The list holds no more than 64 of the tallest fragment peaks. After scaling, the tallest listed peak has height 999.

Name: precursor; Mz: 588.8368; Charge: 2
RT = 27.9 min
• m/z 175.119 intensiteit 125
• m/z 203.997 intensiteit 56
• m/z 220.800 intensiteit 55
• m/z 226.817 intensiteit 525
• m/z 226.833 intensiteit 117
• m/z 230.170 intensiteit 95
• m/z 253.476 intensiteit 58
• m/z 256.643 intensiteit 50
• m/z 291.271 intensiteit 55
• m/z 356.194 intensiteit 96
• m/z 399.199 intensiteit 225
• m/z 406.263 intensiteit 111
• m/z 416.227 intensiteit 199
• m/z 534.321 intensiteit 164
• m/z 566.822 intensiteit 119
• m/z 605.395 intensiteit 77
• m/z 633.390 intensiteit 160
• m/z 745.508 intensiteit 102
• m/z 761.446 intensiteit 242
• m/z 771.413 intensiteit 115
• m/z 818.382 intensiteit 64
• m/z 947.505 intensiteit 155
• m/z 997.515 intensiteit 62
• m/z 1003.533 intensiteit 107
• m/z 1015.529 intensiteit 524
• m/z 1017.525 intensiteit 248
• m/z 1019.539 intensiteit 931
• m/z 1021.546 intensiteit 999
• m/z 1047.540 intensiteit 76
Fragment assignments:
y1 +R	175.119
y4 +PGS	416.227
y8	771.413
b1 +[TMTpro]-T	406.263
b3 +GA	534.321
b4 +V	633.390
b5 +Q	761.446
y4-NH3	399.199
a4	605.395
internal GAVQ	356.194
Rank 1: [TMTpro]-TGAVQPGSR - 0.99
Formula: C43[13C]7H86N14[15N]2O16
Cleavages seen: 5 of 8
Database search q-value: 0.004
Order not fixed by the main ion series: G2-A3, P6-S8

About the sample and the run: The peptides result from digestion with trypsin. Run on Orbitrap Fusion Lumos.